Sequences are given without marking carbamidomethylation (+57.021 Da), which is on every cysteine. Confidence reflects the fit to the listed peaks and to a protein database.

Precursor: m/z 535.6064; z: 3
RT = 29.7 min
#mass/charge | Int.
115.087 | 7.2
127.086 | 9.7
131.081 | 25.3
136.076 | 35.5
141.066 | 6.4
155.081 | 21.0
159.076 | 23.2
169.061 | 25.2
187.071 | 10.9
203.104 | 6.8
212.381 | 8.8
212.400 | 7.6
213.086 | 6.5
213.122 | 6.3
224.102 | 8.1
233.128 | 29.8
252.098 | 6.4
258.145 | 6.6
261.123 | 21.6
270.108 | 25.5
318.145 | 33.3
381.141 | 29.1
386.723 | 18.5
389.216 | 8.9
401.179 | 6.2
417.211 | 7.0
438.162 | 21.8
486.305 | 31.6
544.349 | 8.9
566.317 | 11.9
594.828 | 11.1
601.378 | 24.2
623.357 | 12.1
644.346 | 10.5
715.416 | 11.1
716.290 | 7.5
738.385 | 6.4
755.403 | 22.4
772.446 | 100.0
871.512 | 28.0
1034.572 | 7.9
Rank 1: EGTEGPYVGNGGAIRK
Estimated confidence: very high
Molecular formula: C68H109N21O24
Precursor neutral mass: 1603.797 Da
Order not shown by the fragments: T3-E4, G12-K16
Peaks accounted for: 772.45 [y8] | 136.08 [immonium Y] | 318.15 [int. GPY] | 233.13 [int. PY-CO] | 871.51 [y9] | 270.11 [b3-H2O] | 169.06 [b2-H2O] | 601.38 [y6] | 159.08 [a2] | 261.12 [int. PY] | 155.08 [int. GP] | 386.72 [y8²⁺] | 566.32 [y11²⁺] | 594.83 [y12²⁺] | 715.42 [y7] | 187.07 [b2] | 127.09 [int. GP-CO] | 544.35 [y5] | 1034.57 [y10] | 716.29 [b7-H2O] | 417.21 [int. GPYV] | 738.39 [y15²⁺]

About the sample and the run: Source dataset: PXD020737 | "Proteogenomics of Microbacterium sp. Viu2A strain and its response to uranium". Sample: Microbacterium sp. Proteins separated briefly by SDS-PAGE, excised as polyacrylamide bands, trypsin-digested; peptides analysed by nanoLC-MS/MS on a Q Exactive HF with a 180-min gradient. Recorded for this sample: strain: Viu2A. Protein cleavage by trypsin. Spectra from Q Exactive HF.